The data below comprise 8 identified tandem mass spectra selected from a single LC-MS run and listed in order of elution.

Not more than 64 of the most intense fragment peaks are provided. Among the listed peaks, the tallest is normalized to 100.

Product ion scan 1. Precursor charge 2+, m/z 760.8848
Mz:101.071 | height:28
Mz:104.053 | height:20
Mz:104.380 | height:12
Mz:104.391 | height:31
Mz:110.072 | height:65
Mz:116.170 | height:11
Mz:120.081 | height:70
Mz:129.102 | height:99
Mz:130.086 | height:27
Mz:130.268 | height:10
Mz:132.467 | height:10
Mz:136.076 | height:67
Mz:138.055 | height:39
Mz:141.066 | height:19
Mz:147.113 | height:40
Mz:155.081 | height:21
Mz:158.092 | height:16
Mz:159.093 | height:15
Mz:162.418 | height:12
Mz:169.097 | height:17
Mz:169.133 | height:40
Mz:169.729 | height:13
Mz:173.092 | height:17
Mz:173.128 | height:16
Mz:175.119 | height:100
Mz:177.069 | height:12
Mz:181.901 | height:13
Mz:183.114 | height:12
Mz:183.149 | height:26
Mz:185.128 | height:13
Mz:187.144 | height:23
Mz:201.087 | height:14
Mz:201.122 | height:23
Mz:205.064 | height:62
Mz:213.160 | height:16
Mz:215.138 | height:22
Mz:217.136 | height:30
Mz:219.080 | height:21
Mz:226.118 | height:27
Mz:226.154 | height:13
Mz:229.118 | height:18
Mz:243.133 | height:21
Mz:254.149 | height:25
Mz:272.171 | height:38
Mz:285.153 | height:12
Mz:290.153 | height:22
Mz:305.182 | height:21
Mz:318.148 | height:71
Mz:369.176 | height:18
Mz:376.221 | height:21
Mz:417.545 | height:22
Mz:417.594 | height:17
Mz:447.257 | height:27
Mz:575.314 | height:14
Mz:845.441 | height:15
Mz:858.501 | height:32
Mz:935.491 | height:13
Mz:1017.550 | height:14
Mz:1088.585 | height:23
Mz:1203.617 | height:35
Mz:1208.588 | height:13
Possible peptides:
* M(ox)GIDTEAVLQAAGTK (prob. 99%)
Backbone bonds with an ion: 9 of 14; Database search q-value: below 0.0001
What each peak is: Q immonium (101.071) | M immonium (104.053) | y1-H2O (129.102) | y1-NH3 (130.086) | b2-CH4SO (141.066) | y1 (147.113) | a2 (177.069) | b2 (205.064) | b3-CH4SO (254.149) | a3 (290.153) | y3 (305.182) | b3 (318.148) | b4-CH4SO (369.176) | y4 (376.221) | y5 (447.257) | y6 (575.314) | y9 (858.501) | y11 (1088.585) | y12 (1203.617)

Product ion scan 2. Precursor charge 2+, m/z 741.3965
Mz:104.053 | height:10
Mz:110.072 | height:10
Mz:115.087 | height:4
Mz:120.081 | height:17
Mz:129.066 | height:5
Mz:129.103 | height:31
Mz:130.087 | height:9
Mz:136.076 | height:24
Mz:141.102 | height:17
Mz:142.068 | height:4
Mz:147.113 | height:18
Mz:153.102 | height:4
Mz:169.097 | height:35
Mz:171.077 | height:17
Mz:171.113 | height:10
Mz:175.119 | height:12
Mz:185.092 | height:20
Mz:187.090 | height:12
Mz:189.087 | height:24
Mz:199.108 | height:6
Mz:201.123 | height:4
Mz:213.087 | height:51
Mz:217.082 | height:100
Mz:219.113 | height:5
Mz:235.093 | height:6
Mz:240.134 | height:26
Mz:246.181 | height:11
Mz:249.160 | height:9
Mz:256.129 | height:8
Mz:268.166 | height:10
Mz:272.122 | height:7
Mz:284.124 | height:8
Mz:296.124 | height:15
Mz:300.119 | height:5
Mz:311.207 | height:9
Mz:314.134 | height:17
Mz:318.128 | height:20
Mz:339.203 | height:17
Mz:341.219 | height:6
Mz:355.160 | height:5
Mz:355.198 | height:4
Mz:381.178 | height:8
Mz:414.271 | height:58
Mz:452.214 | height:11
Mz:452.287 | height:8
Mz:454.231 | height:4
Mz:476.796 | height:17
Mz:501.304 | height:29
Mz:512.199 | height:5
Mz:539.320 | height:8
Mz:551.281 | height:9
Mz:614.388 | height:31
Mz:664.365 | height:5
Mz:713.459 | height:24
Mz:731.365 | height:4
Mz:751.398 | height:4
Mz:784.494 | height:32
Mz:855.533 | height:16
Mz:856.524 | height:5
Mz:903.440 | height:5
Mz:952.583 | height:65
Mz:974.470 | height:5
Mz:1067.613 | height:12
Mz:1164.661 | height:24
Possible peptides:
* TDTPDPAAVLSPAVK (prob. 99%)
Backbone bonds with an ion: 12 of 14; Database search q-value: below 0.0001; Taxon: Bordetella bronchiseptica
What each peak is: y1-H2O (129.103) | y1-NH3 (130.087) | internal PA-CO (141.102) | y1 (147.113) | internal PA (169.097) | internal AV (171.113) | internal SP (185.092) | a2 (189.087) | internal TP (199.108) | internal LS (201.123) | internal PD (213.087) | b2 (217.082) | internal PAA (240.134) | y2 (246.181) | internal SPA (256.129) | internal PAV (268.166) | internal DPA (284.124) | internal DTP-H2O (296.124) | b3-H2O (300.119) | internal DTP (314.134) | b3 (318.128) | internal PAAV (339.203) | internal DPAA (355.160) | internal SPAV (355.198) | internal PDPA (381.178) | y4 (414.271) | internal PDPAA (452.214) | internal PAAVL (452.287) | y10²⁺ (476.796) | y5 (501.304) | b5-H2O (512.199) | internal PAAVLS (539.320) | internal PDPAAV (551.281) | y6 (614.388) | y7 (713.459) | y8 (784.494) | y9 (855.533) | y10 (952.583) | y11 (1067.613) | y12 (1164.661)

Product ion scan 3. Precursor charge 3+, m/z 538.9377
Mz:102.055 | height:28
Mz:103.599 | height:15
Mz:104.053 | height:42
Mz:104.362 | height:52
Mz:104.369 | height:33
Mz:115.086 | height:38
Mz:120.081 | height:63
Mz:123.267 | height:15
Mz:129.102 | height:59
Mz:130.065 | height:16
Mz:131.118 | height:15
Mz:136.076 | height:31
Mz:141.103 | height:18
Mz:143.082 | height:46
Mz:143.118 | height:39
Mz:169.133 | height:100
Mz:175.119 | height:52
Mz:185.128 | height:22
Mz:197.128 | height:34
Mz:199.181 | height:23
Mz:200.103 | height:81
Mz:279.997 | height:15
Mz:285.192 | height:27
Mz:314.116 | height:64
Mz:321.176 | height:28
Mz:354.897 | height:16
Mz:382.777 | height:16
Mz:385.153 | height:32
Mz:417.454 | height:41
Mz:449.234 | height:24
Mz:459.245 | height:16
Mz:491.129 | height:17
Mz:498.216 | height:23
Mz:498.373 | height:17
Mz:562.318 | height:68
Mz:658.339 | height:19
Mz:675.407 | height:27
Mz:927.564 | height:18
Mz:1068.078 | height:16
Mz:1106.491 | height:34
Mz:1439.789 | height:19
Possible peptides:
* AAGLPVDADFAQFHR (prob. 90%)
Backbone bonds with an ion: 6 of 14; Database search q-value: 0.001; Taxon: Bordetella bronchiseptica
What each peak is: a2 (115.086) | F immonium (120.081) | b2 (143.082) | y1 (175.119) | b3 (200.103) | y3 (459.245) | internal PVDAD (498.216) | y5 (658.339) | y9 (1106.491)

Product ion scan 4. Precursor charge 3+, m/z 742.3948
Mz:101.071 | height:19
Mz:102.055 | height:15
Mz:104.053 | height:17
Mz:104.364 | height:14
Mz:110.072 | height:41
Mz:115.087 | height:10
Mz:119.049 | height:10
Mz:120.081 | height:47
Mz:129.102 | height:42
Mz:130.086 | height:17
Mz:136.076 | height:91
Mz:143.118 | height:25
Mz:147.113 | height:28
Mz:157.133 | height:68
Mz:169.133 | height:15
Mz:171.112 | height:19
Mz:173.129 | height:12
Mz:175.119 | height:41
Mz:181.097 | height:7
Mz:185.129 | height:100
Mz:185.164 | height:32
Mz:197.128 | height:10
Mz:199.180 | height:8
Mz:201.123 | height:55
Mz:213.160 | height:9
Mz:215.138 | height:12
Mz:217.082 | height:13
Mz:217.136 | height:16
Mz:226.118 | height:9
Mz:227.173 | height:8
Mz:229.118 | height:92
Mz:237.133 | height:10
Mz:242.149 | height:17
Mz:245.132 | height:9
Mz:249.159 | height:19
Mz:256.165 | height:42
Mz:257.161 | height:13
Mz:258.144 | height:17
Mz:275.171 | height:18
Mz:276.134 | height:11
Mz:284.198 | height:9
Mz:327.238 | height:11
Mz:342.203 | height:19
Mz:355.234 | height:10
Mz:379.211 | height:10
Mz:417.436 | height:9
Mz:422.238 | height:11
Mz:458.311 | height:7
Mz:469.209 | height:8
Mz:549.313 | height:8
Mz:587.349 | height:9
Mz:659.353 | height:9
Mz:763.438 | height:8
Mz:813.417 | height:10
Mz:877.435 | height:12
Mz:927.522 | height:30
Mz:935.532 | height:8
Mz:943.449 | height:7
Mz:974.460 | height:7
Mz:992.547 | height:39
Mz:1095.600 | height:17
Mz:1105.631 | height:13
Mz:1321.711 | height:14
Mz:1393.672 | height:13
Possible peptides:
* IAAVLQHVHSNYEIDLFQK (prob. 90%)
Backbone bonds with an ion: 8 of 18; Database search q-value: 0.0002; Taxon: Bordetella bronchiseptica
What each peak is: Q immonium (101.071) | E immonium (102.055) | H immonium (110.072) | F immonium (120.081) | y1-H2O (129.102) | y1-NH3 (130.086) | Y immonium (136.076) | y1 (147.113) | a2 (157.133) | b2 (185.129) | internal AAV (242.149) | b3 (256.165) | y2-H2O (257.161) | y2-NH3 (258.144) | y2 (275.171) | internal AVL (284.198) | a4 (327.238) | internal IDL (342.203) | b4 (355.234) | internal LQH (379.211) | y3 (422.238) | y6 (763.438) | y11 (1393.672)

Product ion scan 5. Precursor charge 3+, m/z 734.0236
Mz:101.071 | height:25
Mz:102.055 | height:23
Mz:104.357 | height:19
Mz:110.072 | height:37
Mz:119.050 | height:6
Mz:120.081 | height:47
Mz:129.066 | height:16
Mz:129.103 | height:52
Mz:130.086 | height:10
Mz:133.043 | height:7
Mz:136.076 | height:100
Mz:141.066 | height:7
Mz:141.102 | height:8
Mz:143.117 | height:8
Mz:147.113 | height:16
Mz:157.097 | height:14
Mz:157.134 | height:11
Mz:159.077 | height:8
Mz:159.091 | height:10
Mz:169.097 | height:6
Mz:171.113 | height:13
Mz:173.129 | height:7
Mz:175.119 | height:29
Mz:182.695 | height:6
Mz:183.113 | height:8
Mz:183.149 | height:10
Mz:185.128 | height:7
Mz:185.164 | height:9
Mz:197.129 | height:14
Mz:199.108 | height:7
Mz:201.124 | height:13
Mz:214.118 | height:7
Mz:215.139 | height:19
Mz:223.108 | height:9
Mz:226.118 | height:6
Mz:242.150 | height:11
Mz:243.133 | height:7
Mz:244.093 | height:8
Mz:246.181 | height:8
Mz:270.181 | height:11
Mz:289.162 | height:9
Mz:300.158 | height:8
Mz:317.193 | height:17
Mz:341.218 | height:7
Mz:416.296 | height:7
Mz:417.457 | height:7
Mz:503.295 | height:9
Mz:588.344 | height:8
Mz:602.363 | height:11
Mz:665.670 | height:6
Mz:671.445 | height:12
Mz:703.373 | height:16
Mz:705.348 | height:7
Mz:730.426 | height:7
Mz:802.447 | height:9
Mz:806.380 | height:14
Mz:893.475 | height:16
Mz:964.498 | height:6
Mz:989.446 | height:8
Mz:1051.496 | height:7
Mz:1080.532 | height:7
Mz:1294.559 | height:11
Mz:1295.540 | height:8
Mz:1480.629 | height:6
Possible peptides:
* VGIAIDLSHC(cam)AEQTC(cam)LDAAR (prob. 90%)
Backbone bonds with an ion: 7 of 19; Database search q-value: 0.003; Taxon: Bordetella bronchiseptica
What each peak is: Q immonium (101.071) | E immonium (102.055) | H immonium (110.072) | a2 (129.103) | C(cam) immonium (133.043) | b2 (157.097) | y1 (175.119) | internal GIA (242.150) | b3 (270.181) | internal AID (300.158) | y3 (317.193) | b4 (341.218) | y7 (806.380) | y11 (1294.559)

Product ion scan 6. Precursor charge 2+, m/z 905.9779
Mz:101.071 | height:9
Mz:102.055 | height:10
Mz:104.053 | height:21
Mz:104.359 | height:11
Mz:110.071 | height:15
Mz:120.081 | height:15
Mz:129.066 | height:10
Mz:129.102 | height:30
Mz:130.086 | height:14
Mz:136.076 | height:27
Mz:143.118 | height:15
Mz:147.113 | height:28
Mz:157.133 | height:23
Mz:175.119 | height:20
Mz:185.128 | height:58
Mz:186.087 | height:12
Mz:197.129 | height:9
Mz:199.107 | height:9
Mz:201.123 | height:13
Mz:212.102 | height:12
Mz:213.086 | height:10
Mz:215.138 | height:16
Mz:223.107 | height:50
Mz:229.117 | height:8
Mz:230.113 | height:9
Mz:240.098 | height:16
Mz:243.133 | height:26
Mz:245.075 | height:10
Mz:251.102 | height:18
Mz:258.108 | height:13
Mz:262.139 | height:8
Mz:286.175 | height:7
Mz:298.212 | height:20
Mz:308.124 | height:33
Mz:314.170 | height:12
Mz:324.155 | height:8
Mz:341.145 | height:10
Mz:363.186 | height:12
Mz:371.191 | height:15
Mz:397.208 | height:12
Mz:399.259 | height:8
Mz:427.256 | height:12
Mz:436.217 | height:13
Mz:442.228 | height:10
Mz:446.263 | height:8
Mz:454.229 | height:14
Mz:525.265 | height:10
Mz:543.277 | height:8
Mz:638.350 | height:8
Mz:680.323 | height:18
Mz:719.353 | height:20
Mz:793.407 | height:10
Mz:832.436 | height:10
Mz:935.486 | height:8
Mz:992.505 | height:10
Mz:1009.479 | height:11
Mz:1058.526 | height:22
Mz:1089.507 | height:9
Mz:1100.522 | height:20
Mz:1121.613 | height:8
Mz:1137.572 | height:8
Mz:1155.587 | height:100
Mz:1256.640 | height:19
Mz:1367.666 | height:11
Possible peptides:
* IALEQTPPELGADITDK (prob. 99%)
Backbone bonds with an ion: 11 of 16; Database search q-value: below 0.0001; Taxon: Bordetella bronchiseptica
What each peak is: Q immonium (101.071) | E immonium (102.055) | y1-H2O (129.102) | y1-NH3 (130.086) | y1 (147.113) | a2 (157.133) | b2 (185.128) | y2 (262.139) | b3 (298.212) | internal ALE (314.170) | internal PPE (324.155) | y3 (363.186) | internal LEQ (371.191) | internal PELG (397.208) | a4 (399.259) | b4 (427.256) | internal ALEQ (442.228) | b6-H2O (638.350) | y7 (719.353) | y8 (832.436) | y10 (1058.526) | y11-H2O (1137.572) | y11 (1155.587) | y12 (1256.640) | y13-NH3 (1367.666)

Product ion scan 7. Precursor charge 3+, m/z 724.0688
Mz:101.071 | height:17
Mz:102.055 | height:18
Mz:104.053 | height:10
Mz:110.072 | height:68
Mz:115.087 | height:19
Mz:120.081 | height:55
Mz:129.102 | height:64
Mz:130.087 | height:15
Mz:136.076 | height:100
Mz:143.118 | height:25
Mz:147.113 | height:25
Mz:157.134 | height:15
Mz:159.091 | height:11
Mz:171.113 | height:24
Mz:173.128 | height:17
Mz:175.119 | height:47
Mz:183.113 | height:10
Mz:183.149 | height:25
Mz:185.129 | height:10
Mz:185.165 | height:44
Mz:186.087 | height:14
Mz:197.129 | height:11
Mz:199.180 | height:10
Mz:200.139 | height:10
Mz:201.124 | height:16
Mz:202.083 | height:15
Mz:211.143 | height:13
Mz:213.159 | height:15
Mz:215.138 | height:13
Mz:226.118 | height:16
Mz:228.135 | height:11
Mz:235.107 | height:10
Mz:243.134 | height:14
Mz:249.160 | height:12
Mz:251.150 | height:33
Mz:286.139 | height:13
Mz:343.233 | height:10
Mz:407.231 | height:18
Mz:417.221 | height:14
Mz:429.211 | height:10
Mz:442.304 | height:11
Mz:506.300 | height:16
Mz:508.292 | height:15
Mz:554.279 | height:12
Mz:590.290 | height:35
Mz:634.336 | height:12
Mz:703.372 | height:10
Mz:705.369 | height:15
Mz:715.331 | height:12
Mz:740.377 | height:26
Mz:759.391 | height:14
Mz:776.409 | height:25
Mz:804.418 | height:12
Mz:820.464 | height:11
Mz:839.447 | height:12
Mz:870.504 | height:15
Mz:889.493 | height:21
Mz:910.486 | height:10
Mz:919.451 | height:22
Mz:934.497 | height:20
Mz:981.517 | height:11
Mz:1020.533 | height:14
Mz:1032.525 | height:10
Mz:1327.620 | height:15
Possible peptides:
* LHKEPIIEYINSNIVM(ox)LK (prob. 90%)
Backbone bonds with an ion: 8 of 17; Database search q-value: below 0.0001; Taxon: Bordetella bronchiseptica
What each peak is: E immonium (102.055) | M immonium (104.053) | H immonium (110.072) | y1-H2O (129.102) | y1-NH3 (130.087) | Y immonium (136.076) | y1 (147.113) | b2 (251.150) | y3-CH4SO (343.233) | y3 (407.231) | internal INSN (429.211) | y4-CH4SO (442.304) | y4 (506.300) | b4 (508.292) | b13²⁺ (776.409) | y7 (820.464) | y8-CH4SO (870.504) | y8 (934.497) | y17-NH3²⁺ (1020.533)

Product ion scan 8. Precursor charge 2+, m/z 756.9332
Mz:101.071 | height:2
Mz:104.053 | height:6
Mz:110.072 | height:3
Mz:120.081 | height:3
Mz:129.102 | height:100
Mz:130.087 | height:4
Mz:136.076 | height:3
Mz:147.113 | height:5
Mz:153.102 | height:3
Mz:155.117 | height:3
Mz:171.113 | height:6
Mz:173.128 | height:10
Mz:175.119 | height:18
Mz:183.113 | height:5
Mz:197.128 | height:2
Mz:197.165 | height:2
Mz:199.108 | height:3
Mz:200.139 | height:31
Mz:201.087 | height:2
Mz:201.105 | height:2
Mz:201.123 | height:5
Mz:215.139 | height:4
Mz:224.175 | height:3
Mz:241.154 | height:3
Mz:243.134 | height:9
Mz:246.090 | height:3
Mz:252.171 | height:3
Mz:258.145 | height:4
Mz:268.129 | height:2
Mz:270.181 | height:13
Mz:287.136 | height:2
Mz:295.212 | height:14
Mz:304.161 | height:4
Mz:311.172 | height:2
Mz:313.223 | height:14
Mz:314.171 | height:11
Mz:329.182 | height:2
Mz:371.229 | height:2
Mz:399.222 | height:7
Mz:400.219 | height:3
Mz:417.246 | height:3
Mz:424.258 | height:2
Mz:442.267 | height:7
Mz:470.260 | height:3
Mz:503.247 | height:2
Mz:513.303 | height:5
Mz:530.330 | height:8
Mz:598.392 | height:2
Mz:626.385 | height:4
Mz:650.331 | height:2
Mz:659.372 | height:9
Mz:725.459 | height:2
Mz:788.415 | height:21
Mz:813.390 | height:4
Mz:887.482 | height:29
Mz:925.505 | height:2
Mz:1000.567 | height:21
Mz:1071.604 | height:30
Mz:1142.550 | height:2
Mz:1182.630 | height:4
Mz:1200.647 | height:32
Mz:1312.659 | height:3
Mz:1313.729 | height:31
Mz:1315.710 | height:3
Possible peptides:
* AKLEALVEELIER (prob. 99%)
Backbone bonds with an ion: 11 of 12; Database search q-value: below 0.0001; Taxon: Bordetella bronchiseptica
What each peak is: y1 (175.119) | b2-NH3 (183.113) | b2 (200.139) | internal EA (201.087) | internal LE-CO (215.139) | internal LE (243.134) | y2-NH3 (287.136) | b3-H2O (295.212) | y2 (304.161) | b3 (313.223) | internal LEA (314.171) | internal KLE (371.229) | y3-NH3 (400.219) | y3 (417.246) | b4-H2O (424.258) | b4 (442.267) | b5 (513.303) | y4 (530.330) | a6 (598.392) | b6 (626.385) | y5 (659.372) | b7 (725.459) | y6 (788.415) | y7 (887.482) | y8 (1000.567) | y9 (1071.604) | y10-H2O (1182.630) | y10 (1200.647) | y11 (1313.729)

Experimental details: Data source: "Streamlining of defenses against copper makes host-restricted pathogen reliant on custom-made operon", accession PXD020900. Organism of origin: Bordetella bronchiseptica. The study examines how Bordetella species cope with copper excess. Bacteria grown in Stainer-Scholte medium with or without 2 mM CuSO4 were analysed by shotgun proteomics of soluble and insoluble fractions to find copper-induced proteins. Experimental condition: material: cells; medium: Stainer-Scholte medium. Protease used: trypsin. Instrument: Q Exactive.